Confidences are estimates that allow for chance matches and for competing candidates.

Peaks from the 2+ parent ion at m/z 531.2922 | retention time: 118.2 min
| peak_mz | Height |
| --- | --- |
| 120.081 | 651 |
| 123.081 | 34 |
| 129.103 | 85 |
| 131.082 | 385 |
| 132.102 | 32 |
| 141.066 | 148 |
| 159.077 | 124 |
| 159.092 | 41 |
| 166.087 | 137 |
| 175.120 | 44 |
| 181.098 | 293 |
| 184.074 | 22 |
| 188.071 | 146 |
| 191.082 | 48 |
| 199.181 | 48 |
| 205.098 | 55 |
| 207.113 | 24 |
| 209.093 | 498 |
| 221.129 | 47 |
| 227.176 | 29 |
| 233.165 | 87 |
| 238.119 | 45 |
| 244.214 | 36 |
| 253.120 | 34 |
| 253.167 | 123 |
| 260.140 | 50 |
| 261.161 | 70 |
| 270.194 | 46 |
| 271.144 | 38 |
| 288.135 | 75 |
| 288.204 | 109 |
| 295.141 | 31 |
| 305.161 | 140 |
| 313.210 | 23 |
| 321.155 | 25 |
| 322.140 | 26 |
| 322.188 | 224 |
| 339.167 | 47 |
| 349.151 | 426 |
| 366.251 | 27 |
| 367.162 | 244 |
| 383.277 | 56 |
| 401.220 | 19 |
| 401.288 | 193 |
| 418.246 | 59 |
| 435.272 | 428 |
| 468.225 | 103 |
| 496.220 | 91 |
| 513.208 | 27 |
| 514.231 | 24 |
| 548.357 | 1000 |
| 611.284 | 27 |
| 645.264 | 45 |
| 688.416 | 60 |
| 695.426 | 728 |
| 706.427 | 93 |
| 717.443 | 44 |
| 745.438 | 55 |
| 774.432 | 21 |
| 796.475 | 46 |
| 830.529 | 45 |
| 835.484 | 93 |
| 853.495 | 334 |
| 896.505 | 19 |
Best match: [-17.0265]-QPGTFLLRF (0.99)
Molecular formula: C52H76N12O12
Calculated mass: 1060.5706 Da
Precursor error: -0.7 ppm
Share of listed intensity explained: 78%
Bonds covered: 7 of 8
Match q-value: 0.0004
Source protein: Signal transducer and activator of transcription 1-alpha/beta (STAT1, P42224)
Species: Homo sapiens
Residues whose order the peaks leave open: Q1-P2
Identified fragments:
166.087	y1
322.188	y2
435.272	y3
548.357	y4
695.426	y5
796.475	y6
853.495	y7
209.093	b2
367.162	b4
514.231	b5
896.505	b8
305.161	y2-17
418.246	y3-17
835.484	y7-18
191.082	b2-18
349.151	b4-18
496.220	b5-18
181.098	a2
238.119	a3
339.167	a4
131.082	int(GT-28)
141.066	int(GT-18)
159.077	int(GT)
199.181	int(LL-28)
227.176	int(LL)
233.165	int(FL-28)
261.161	int(FL)
270.194	int(LR)
383.277	int(LLR)
120.081	immonium F

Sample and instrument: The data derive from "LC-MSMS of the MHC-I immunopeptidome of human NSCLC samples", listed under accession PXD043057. Species sampled: Homo sapiens. The sample: material: lung tumor tissue; clinical group: non-small cell lung carcinoma; extract: MHC class I immunoprecipitation (W6/32), eluted peptides. The peptides under study were measured in the absence of a protease digestion step. The mass spectrometer was orbitrap.